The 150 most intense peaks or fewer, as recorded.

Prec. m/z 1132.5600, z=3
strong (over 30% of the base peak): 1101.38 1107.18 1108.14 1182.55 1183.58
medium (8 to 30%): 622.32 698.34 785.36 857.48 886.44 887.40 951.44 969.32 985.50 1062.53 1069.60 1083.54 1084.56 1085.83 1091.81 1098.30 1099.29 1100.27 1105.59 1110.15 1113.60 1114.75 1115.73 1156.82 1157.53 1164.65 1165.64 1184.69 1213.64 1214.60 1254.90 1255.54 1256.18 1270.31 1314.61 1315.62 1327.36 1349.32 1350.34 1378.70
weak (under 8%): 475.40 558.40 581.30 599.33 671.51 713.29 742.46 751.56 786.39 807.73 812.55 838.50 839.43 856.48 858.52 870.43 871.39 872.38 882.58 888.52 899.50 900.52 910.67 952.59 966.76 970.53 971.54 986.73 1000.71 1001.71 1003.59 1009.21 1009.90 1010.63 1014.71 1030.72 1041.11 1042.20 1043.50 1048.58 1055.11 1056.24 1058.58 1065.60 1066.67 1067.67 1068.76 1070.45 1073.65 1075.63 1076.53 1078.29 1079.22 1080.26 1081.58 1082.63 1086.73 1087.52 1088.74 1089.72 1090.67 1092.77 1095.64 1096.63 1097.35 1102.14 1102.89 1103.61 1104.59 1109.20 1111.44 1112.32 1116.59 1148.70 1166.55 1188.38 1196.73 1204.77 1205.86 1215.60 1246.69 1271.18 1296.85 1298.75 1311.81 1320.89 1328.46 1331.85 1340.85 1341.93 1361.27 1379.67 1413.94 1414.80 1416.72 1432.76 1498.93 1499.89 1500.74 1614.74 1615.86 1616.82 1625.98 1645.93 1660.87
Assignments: 622.32 y(5), 785.36 y(6) +Y, 886.44 y(7) +T, 985.50 y(8) +V, 1314.61 y(11) +TNN, 1614.74 y(13) +NW, 857.48 y(14)²⁺ +V, 1107.18 y(19)²⁺, 1156.82 y(20)²⁺ +V, 1270.31 y(22)²⁺ +LN, 1349.32 y(24)²⁺ +GT, 698.34 b(7), 856.48 b(9) +GT, 1083.54 b(11) +LN, 1182.55 b(12) +V, 1378.70 b(14) +PV, 1091.81 b(21)²⁺, 1255.54 b(24)²⁺ +NNV, 951.44 b(10)-H2O, 1164.65 b(12)-H2O, 1165.64 b(12)-NH3, 1213.64 y(10) or y(21)²⁺, 786.39 y(6)+i, 887.40 y(7)+i, 952.59 b(10)-H2O+i, 1084.56 b(11)+i, 1166.55 b(12)-NH3+i, 1183.58 b(12)+i, 1315.62 y(11)+i, 1379.67 b(14)+i
Assignment: AVVEGLEGTLNVPVSDTVNWTNNVTYM[+15.9949]LQSK at M+1 (prob. 75%)
Precursor neutral mass: 3394.658 Da (M+1 peak)

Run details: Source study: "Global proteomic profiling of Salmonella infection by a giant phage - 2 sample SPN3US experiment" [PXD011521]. Proteins were cut into peptides with trypsin. Instrument for these spectra: LTQ Orbitrap Velos. Expect fragment mass errors of up to 0.5 m/z.